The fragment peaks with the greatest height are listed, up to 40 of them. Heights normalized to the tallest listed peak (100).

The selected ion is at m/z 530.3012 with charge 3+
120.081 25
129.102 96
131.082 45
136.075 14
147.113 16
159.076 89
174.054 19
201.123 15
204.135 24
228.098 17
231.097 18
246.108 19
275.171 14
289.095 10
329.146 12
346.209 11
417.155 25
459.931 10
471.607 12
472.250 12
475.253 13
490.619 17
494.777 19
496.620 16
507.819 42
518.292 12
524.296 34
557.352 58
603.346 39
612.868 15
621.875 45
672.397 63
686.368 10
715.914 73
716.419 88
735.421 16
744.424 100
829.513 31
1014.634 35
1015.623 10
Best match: TGSTEVGKLIKEAAGK, probability 0.99
Mods: none
Elemental formula: C68H121N19O24
Calculated mass: 1587.8832 Da
Explained intensity: 83%
Cleavages seen: 13 of 15
From protein: Aldehyde dehydrogenase 1A1 (ALDH1A1, P00352)
Position in protein: 245-260
Residues the ladder does not order: G7-K8
Peak annotations:
120.081 25 ?
129.102 96 y1-18
131.082 45 a2
136.075 14 ?
147.113 16 y1
159.076 89 b2
174.054 19 ?
201.123 15 ?
204.135 24 y2
228.098 17 b3-18
231.097 18 internal TE
246.108 19 b3
275.171 14 y3
289.095 10 ?
329.146 12 b4-18
346.209 11 y4
417.155 25 ?
459.931 10 ?
471.607 12 ?
472.250 12 ?
475.253 13 y5
490.619 17 ?
494.777 19 ?
496.620 16 y15^3+
507.819 42 y10^2+
518.292 12 ?
524.296 34 precursor-18^3+
557.352 58 y11^2+
603.346 39 y6
612.868 15 y12-18^2+
621.875 45 y12^2+
672.397 63 y13^2+
686.368 10 ?
715.914 73 y14^2+
716.419 88 y14^2+ iso1
735.421 16 y15-18^2+
744.424 100 y15^2+
829.513 31 y8
1014.634 35 y10
1015.623 10 ?

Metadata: The biological material was derived from Homo sapiens. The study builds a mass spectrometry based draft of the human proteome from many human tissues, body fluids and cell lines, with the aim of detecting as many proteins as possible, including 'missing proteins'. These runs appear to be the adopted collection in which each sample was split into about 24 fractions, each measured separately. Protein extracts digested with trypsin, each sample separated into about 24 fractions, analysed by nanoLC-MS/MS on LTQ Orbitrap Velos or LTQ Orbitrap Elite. Fragmentation = HCD.